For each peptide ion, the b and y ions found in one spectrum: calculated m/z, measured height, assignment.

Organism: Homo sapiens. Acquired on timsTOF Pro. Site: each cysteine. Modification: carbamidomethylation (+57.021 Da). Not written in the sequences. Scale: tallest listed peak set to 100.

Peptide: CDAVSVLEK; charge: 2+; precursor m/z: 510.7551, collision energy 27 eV
276.065   95% b2
347.102   84% b3
389.239   64% y3
533.202   73% b5
575.340   67% y5
674.408   35% y6
745.355   62% b7
745.445   100% y7
860.472   18% y8

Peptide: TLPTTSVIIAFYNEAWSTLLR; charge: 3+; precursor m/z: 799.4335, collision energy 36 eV
401.287   89% y3
502.335   84% y4
589.367   16% y5
775.446   100% y6
846.483   19% y7
975.526   40% y8
1089.569   49% y9
1252.632   51% y10

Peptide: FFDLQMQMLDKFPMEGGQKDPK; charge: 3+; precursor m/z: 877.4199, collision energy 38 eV
244.166   100% y2
295.144   11% b2
365.198   70% y7++
410.171   84% b3
487.287   24% y4
495.240   12% y9++
523.255   11% b4
543.766   49% y10++
615.346   48% y5
651.314   69% b5
672.367   22% y6
681.348   22% y12++
699.333   100% b11++
729.389   54% y7
738.861   46% y13++
795.403   62% y14++
989.472   12% y9
990.473   51% y17++
1054.502   24% y18++
1086.525   49% y10
1168.558   52% y20++
1194.047   66% b20++
1233.593   56% y11
1242.092   38% y21++
1242.573   26% b21++
1269.564   40% b10
1397.659   54% b11

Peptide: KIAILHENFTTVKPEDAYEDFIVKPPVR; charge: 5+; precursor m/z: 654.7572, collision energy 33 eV
298.698   54% y5++
371.240   7% y3
426.307   24% b4
468.293   100% y4
539.392   16% b5
584.330   28% b10++
596.388   36% y5
681.874   26% y11++
684.388   36% b12++
695.456   39% y6
805.493   16% b7
808.540   24% y7
839.428   36% y14++
887.954   8% y15++
955.609   16% y8
1066.604   33% b9
1158.081   44% b20++
1199.678   15% y10
1231.616   24% b21++
1367.768   33% b12
1433.779   13% y12

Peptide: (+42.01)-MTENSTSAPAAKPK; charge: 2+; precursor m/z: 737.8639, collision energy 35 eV
244.166   46% y2
275.106   100% b2
372.261   35% y3
404.149   77% b3
443.298   36% y4
514.335   34% y5
518.192   27% b4
605.224   9% b5
611.388   53% y6
682.425   49% y7
769.457   45% y8
870.504   49% y9
957.536   36% y10
1032.430   20% b10
1071.579   27% y11
1301.670   19% y13

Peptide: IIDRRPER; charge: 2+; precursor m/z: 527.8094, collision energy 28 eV
342.202   17% b3
401.214   65% y3
498.303   93% b4
557.315   100% y4
880.500   98% b7

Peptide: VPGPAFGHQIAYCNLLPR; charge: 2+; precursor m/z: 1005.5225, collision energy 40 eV
569.308   81% b6
626.330   100% b7
772.413   80% y6
891.447   51% b9
1006.514   83% y8